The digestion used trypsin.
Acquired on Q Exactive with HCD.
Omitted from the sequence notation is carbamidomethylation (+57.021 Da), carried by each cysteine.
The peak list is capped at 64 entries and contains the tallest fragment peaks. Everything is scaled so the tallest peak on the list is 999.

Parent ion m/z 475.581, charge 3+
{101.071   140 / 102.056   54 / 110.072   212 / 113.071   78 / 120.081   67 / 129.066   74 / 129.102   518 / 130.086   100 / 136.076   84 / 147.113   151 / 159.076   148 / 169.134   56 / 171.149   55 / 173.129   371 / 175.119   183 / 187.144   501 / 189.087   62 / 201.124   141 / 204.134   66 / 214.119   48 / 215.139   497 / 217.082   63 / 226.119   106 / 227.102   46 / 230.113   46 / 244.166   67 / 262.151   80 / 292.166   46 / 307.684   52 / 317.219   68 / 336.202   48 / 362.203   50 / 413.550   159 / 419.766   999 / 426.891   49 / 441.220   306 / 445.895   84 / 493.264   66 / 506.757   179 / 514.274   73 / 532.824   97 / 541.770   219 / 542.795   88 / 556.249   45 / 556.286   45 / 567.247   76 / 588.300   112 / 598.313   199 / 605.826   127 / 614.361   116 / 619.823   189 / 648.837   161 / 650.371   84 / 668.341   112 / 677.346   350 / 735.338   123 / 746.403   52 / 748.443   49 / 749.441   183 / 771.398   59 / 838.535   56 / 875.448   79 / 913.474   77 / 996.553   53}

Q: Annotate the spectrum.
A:
y1 +R	175.12
y3 +HE	441.22
y4 +D	556.25
y8^2	541.77
y9^2 +L	598.31
y10^2 +T	648.84
y11^2 +G	677.35
b2 +AG	129.07
b3 +T	230.11
y11-H2O^2	668.34
a2	101.07
E immonium	102.06
H immonium	110.07

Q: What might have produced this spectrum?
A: AGTLQRELDHER
Chance of being right: 99%
Other candidates: none in contention